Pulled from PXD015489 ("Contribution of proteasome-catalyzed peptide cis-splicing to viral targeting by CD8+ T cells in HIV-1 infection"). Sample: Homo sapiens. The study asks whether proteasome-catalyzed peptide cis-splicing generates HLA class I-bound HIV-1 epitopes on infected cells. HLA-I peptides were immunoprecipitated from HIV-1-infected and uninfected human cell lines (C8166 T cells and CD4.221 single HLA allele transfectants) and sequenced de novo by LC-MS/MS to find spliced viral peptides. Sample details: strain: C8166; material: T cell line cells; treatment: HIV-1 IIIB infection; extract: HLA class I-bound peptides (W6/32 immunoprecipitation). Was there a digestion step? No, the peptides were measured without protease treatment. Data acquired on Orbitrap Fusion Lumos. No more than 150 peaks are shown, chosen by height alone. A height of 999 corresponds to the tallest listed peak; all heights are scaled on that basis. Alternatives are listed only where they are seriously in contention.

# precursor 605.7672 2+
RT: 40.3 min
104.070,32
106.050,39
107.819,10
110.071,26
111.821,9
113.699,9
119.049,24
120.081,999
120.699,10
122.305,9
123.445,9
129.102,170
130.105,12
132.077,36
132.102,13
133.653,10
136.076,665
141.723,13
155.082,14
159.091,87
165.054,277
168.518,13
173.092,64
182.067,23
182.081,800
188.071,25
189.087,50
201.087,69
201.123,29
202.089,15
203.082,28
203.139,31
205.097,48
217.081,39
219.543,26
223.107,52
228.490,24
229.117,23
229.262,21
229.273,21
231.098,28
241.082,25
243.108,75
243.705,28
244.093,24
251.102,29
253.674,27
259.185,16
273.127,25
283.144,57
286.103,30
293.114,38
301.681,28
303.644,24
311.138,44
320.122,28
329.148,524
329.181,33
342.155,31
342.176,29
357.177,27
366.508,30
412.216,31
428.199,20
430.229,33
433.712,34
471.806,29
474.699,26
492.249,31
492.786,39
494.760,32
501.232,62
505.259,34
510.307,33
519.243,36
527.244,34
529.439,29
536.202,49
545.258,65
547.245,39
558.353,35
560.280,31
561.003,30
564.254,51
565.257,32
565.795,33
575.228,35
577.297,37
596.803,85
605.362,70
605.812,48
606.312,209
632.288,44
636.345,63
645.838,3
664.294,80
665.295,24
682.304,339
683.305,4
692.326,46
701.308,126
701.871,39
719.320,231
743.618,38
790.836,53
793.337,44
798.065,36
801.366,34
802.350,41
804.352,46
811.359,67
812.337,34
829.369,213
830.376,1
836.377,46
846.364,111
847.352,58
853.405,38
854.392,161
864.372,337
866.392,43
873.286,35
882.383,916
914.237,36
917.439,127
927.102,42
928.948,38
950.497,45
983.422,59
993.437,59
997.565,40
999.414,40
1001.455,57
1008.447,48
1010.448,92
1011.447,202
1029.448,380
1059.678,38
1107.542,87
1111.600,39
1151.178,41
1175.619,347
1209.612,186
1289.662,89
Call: AEKTDSSYFY (prob. 0.99)
Elemental formula: C55H75N11O20 | Calculated monoisotopic mass: 1209.5190 Da | Precursor mass error: +0.7 ppm | Matched intensity: 51% | Bonds covered: 8 of 9 | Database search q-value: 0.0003 | Residues the ladder does not order: A1-E2
Fragment matches:
120.081,immonium F
136.076,immonium Y
173.092,a2+
182.081,y1+
189.087,TD-CO internal
201.087,b2+
202.089,b2+ M+1
217.081,TD internal
223.107,SY-CO internal
251.102,SY internal
311.138,y2-H2O+
329.148,y2+
329.181,b3+
412.216,b4-H2O+
430.229,b4+
527.244,b5-H2O+
545.258,b5+
632.288,b6+
701.308,b7-H2O+
719.320,b7+
854.392,a8+
864.372,b8-H2O+
882.383,b8+
1001.455,a9+
1010.448,y8+
1011.447,b9-H2O+
1029.448,b9+